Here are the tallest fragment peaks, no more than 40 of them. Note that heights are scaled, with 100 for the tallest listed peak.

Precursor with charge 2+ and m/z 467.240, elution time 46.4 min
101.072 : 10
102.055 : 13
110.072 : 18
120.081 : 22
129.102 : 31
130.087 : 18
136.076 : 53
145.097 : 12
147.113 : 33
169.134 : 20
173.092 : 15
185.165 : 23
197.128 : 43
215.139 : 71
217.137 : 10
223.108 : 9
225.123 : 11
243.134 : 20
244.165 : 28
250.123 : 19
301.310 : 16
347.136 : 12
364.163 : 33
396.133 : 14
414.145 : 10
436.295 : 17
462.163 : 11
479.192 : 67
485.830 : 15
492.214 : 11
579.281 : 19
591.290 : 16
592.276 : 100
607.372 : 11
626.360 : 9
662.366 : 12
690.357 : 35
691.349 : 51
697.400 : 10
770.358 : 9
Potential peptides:
  ELVLDNCK [99%]
Bonds covered: 6 of 7
Stretches of unproven order: E1-L2
Explained peaks:
- 147.113: y1
- 250.123: y2
- 364.163: y3
- 479.192: y4
- 592.276: y5
- 691.349: y6
- 243.134: b2
- 129.102: y1-H2O
- 130.087: y1-NH3
- 347.136: y3-NH3
- 462.163: y4-NH3
- 225.123: b2-H2O
- 102.055: a1
- 215.139: a2

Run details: Sample: Mus musculus. Sample details: strain: C57BL/10J; extract: SDS lysate, MED FASP LysC and trypsin digest. The proteins had been digested by trypsin. Run on Q Exactive HF, fragmented with HCD.